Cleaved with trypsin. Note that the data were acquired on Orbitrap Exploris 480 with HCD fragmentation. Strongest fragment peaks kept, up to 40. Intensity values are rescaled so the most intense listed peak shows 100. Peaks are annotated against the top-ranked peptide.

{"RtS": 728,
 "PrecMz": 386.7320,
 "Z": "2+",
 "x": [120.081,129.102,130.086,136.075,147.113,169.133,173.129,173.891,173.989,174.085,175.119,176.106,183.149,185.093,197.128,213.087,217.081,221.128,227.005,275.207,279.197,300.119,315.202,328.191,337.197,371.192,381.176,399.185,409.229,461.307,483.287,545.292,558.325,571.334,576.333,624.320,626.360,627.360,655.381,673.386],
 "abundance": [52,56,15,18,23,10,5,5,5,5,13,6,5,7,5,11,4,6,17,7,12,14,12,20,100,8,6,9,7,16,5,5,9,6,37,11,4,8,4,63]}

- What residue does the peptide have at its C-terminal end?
  K = lysine.

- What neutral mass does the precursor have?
  771.449 Da, where the mass equals 2 times (m/z − 1.00728).

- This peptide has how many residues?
  Length: 7 residues.

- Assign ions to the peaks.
  129.102 (y1-18) | 130.086 (y1-17) | 147.113 (y1) | 169.133 (a2) | 185.093 (int(PD-28)) | 197.128 (b2) | 213.087 (int(PD)) | 275.207 (y2) | 300.119 (int(PDS)) | 315.202 (int(SVK)) | 328.191 (y6-18^2) | 337.197 (y6^2) | 371.192 (a4) | 381.176 (b4-18) | 399.185 (b4) | 461.307 (y4) | 558.325 (y5-18) | 576.333 (y5) | 655.381 (y6-18) | 673.386 (y6)

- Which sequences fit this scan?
  1) VPDSVKK [high, 99%]

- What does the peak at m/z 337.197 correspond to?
  That peak, m/z 337.197, is y6^2: the last 6 residues (PDSVKK), charge 2+.

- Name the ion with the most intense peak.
  The peak at m/z 337.197 is the ion y6^2, which here means the last 6 residues (PDSVKK), charge 2+.

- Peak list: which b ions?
  b2 and b4.